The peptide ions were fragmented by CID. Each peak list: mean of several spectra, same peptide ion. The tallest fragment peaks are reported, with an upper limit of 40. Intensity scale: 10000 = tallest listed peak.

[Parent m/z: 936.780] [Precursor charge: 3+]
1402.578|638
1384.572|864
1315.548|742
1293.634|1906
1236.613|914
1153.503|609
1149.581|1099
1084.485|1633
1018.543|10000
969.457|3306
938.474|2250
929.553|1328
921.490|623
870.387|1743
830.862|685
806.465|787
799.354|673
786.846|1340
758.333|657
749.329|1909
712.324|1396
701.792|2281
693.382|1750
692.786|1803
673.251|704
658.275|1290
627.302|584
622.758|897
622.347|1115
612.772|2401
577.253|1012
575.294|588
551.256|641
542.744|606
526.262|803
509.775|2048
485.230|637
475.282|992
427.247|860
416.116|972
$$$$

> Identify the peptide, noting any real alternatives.
LPSPMGESAVDC(+57.02)ASLGSMPDIAFTIGGK, probability 95%

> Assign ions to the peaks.
475.28 y5
509.78 y10 2+
526.26 b5
575.29 y11 2+
622.35 y6
693.38 y7
712.32 b7
799.35 b8
806.47 y8
870.39 b9
921.49 y9
969.46 b10
1018.54 y10
1084.49 b11
1149.58 y11
1236.61 y12
1293.63 y13
1315.55 b13
1384.57 b14-H2O
1402.58 b14

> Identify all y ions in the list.
y5, y6, y7, y8, y9, y10, y11, y12 and y13.

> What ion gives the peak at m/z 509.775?
m/z 509.775 is labelled y10 2+, which refers to the last 10 residues (PDIAFTIGGK), charge 2+.

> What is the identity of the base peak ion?
m/z 1018.543 is due to y10, that is, the last 10 residues (PDIAFTIGGK), charge 1+.

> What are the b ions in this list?
b5, b7, b8, b9, b10, b11, b13 and b14.